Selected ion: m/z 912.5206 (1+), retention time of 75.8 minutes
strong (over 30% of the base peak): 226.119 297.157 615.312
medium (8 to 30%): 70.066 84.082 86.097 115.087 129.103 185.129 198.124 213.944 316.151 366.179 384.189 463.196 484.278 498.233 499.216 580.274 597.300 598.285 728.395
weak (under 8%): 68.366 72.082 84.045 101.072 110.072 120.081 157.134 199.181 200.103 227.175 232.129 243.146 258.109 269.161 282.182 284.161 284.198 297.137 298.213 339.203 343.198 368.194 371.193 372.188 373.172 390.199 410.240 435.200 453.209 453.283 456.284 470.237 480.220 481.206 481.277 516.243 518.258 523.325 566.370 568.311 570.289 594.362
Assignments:
mz,ion
70.066,imm. P
72.082,imm. V
84.045,imm. Q-NH3
86.097,imm. L/I
101.072,imm. Q
157.134,a2+
185.129,b2+
232.129,y2+
297.157,int PQA
298.213,b3+
339.203,int LPQ
372.188,y4-H2O+
373.172,y4-NH3+
384.189,int PQAS
390.199,y4+
410.240,int LPQA
498.233,int PQASN
518.258,y5+
523.325,b5+
566.370,a6+
594.362,b6+
597.300,y6-H2O+
598.285,y6-NH3+
615.312,y6+
728.395,y7+
Call: ALLPQASNV (0.99)
PTMs: none
Formula: C40H69N11O13
Calculated mass: 911.5076 Da
Cleavages seen: 6 of 8
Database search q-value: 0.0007
Protein: Serine/threonine-protein kinase SIK2 (SIK2, Q9H0K1)
Organism: Homo sapiens

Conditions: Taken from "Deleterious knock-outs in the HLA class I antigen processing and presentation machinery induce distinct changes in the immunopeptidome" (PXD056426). In terms of species, the sample is from Homo sapiens. Conditions of this sample: strain: HAP1; material: cultured cells; extract: HLA class I immunopeptides (W6/32 immunoprecipitation). The peptides under study were measured in the absence of a protease digestion step. The measurements used Q Exactive HF as the mass spectrometer and HCD for fragmentation.